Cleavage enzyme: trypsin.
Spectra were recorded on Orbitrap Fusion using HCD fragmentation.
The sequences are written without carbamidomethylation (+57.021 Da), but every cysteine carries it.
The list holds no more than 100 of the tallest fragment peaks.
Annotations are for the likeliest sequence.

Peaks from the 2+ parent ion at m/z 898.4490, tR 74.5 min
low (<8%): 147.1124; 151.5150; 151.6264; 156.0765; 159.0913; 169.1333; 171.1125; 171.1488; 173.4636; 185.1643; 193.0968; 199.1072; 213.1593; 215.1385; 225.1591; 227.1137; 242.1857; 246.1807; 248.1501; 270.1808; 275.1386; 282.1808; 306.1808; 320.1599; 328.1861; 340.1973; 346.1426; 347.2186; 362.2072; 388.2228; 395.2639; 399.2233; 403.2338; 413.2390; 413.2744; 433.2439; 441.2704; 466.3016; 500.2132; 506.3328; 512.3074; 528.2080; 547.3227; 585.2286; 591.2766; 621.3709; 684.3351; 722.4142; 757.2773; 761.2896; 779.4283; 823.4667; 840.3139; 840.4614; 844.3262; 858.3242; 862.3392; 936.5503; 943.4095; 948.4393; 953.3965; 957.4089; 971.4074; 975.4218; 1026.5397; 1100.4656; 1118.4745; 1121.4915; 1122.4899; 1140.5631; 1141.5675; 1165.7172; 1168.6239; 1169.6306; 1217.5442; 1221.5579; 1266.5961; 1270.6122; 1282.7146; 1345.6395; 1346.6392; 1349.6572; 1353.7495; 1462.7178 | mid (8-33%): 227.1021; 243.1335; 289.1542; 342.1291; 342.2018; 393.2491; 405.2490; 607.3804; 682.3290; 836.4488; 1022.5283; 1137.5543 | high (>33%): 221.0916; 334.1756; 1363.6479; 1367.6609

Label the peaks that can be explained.
y1 (147.1124); y2 (246.1807); y3 (393.2491); y4 (506.3328); y5 (607.3804); y7 (779.4283); y8 (836.4488); y9 (1022.5283); y10 (1137.5543); y11 (1266.5961); y12 (1363.6479); y12^2 (682.3290); y13 (1462.7178); b2 (221.0916); b3 (334.1756); b4 (433.2439); y12-H2O (1345.6395); a2 (193.0968); a3 (306.1808); a4 (405.2490); internal-GL (171.1125); internal-LV-CO (185.1643); internal-PE-CO (199.1072); internal-LV (213.1593); internal-TI (215.1385); internal-PE (227.1021); internal-GLV (270.1808); internal-PED (342.1291); internal-TIF (362.2072); internal-PEDW (528.2080); internal-PEDWG (585.2286); imm W (159.0913); y12-H2O iso1 (1346.6392)

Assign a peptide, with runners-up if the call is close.
YGLVPEDWGGDTIFVK
Chance of being right: 99%

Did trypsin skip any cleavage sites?
None were missed.

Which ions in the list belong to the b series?
b2, b3 and b4.